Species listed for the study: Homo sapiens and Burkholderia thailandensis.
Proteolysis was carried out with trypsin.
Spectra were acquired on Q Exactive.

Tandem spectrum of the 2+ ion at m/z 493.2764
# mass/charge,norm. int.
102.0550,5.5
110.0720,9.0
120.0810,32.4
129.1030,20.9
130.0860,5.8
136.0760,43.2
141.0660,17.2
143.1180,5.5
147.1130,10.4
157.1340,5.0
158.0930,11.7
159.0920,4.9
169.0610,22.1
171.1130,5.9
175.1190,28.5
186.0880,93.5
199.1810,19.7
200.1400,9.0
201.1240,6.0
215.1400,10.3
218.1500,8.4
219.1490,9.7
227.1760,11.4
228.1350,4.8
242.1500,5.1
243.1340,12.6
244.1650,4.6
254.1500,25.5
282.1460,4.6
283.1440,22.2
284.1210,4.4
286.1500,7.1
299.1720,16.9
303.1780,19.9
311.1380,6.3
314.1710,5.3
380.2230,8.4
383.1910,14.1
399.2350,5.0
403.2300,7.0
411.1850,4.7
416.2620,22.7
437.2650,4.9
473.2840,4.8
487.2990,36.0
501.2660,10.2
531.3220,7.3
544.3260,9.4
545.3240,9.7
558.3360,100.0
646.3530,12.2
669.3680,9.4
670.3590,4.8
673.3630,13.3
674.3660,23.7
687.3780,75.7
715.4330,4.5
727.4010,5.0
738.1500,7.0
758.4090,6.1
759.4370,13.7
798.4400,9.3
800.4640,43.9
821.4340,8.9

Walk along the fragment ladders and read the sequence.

The precursor's neutral mass is 984.538 Da, given m/z 493.2764 and charge 2+.

y series, C-terminal end first, starting from the mass of water plus a proton (19.018):
y1 175.1190: +156.1012 = R
y 303.1780: +128.0590 = tentatively Q, or A + G, order unknown
y 416.2620: +113.0840 = L/I
y 487.2990: +71.0370 = A
y 558.3360: +71.0370 = A
y 687.3780: +129.0420 = E
y 800.4640: +113.0860 = L/I
Subtracting the last y ion from MH+: 185.08 = tentatively A + N, or G + Q, order unknown

Reading from the N-terminal end, the b series starts at a proton (1.007):
b2 186.0880: +185.0807 = tentatively A + N, or G + Q, order unknown
b3 299.1720: +113.0840 = L/I

Combined: [185.0807 Da]LEAAL[128.0590 Da]R. These steps give only the mass of each gap. Each L may be isoleucine.

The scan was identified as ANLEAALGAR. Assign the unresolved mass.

185.0807 Da is AN, whose residues add up to 185.080.
128.0590 Da is GA, whose residues add up to 128.059.
Its calculated mass is 984.535 Da, and the precursor gives 984.538.

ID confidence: confident
Annotated peaks: Imm-E at 102.0550 | internal-LG-CO at 143.1180 | a2 at 158.0930 | b2-NH3 at 169.0610 | internal-LG at 171.1130 | y1 at 175.1190 | b2 at 186.0880 | internal-NL-CO at 200.1400 | internal-LE-CO at 215.1400 | internal-NL at 228.1350 | internal-ALG at 242.1500 | internal-LE at 243.1340 | b3-NH3 at 282.1460 | y3-NH3 at 286.1500 | b3 at 299.1720 | y3 at 303.1780 | internal-LEA at 314.1710 | y4-NH3 at 399.2350 | b4-NH3 at 411.1850 | y4 at 416.2620 | y5 at 487.2990 | y6 at 558.3360 | y7-H2O at 669.3680 | y7-NH3 at 670.3590 | y7 at 687.3780 | y8 at 800.4640